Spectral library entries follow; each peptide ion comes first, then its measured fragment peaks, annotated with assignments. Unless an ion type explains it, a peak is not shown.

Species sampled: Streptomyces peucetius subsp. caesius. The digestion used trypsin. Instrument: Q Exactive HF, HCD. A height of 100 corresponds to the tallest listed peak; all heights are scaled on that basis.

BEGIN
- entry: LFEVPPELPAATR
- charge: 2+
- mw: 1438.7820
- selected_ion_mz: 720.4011
#peak_mz|height|Ion
120.081|31|F immonium
158.092|2|y1-NH3+
169.097|3|internal PA
175.119|16|y1+
183.150|3|internal LP-CO
195.113|3|internal PP
197.129|3|internal VP
199.107|3|internal PE-CO
201.123|5|internal EV-CO
211.144|3|internal LP
227.103|7|internal PE
229.119|7|internal EV
233.165|53|a2+
261.160|56|b2+
276.167|3|y2+
277.119|8|internal FE
324.154|3|internal PPE
340.186|4|internal PEL
362.206|4|a3+
376.187|6|internal FEV
390.202|34|b3+
427.741|11|y8++
437.240|4|internal PPEL
476.269|44|y9++
498.266|3|y5-NH3+
515.296|15|y5+
628.378|15|y6+
757.418|7|y7+
854.469|21|y8+
951.527|100|y9+
1050.587|4|y10+
1179.635|5|y11+
END
ID confidence: 99%